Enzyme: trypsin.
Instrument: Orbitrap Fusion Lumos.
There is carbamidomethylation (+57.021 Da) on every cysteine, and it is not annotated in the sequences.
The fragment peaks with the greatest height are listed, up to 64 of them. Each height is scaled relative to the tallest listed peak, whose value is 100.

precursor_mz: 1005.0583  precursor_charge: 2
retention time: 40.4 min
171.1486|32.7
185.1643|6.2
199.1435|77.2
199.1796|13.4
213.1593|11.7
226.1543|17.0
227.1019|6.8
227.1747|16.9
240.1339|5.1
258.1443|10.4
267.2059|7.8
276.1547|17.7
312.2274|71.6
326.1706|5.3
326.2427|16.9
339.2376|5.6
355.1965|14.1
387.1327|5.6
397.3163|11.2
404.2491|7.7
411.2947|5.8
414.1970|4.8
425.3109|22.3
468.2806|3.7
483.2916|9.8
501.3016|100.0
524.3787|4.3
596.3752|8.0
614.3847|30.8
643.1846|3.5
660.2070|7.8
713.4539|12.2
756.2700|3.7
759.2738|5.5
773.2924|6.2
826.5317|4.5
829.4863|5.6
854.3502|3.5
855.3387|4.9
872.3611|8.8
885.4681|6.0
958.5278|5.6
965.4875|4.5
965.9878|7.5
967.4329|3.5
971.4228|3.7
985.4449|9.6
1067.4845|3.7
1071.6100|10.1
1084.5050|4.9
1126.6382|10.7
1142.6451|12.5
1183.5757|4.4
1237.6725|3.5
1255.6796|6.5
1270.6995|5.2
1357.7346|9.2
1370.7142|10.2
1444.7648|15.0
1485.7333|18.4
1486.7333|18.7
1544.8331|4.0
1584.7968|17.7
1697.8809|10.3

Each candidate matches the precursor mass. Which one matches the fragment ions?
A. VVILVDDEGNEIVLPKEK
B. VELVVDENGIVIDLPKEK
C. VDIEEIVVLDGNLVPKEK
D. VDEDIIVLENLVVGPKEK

Answer: A

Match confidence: very high, 99%
Marked peaks:
- a2, 171.1486
- internal VI-CO, 185.1643
- b2, 199.1435
- internal IL-CO, 199.1796
- internal VI, 213.1593
- internal PK, 226.1543
- internal IL, 227.1747
- y2-H2O, 258.1443
- y2, 276.1547
- b3, 312.2274
- internal VIL, 326.2427
- internal LPK, 339.2376
- internal PKE, 355.1965
- a4, 397.3163
- y3, 404.2491
- internal GNEI, 414.1970
- b4, 425.3109
- internal LPKE, 468.2806
- y4-H2O, 483.2916
- y4, 501.3016
- b5, 524.3787
- y5-H2O, 596.3752
- y5, 614.3847
- y6, 713.4539
- y7, 826.5317
- y10, 1126.6382
- b11, 1183.5757
- y11-H2O, 1237.6725
- y11, 1255.6796
- y12, 1370.7142
- y13, 1485.7333
- y13 isotope, 1486.7333
- y14, 1584.7968
- y15, 1697.8809